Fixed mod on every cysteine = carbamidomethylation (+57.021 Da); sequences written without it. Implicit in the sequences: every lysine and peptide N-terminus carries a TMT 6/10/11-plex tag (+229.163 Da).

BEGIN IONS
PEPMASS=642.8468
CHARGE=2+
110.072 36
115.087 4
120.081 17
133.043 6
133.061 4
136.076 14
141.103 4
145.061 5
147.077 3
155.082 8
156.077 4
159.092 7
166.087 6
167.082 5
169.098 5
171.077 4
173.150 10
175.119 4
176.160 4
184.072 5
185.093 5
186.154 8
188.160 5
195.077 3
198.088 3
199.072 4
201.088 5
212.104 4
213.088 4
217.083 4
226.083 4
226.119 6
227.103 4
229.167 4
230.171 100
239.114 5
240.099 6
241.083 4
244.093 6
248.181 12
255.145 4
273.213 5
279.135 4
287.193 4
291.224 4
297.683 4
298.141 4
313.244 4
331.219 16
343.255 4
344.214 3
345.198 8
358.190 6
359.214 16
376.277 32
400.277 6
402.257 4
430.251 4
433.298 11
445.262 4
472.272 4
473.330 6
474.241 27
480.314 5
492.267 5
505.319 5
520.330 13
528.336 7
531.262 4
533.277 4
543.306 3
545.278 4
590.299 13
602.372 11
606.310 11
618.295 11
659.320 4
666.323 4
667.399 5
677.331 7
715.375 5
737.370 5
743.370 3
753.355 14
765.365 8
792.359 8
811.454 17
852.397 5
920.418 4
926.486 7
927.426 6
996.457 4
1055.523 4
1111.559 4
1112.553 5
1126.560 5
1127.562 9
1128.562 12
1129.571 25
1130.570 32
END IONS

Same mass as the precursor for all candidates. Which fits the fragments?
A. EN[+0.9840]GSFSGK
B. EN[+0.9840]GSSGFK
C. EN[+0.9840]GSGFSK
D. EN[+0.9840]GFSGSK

Answer: A, EN[+0.9840]GSFSGK.

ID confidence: confident
Ions assigned: 120.08 -> Imm-F; 230.17 -> tag ion; 331.22 -> a1; 359.21 -> b1; 376.28 -> y1; 433.30 -> y2; 474.24 -> b2; 520.33 -> y3; 531.26 -> b3; 590.30 -> a4; 618.30 -> b4; 667.40 -> y4; 737.37 -> a5; 765.37 -> b5; 811.45 -> y6; 852.40 -> b6; 926.49 -> y7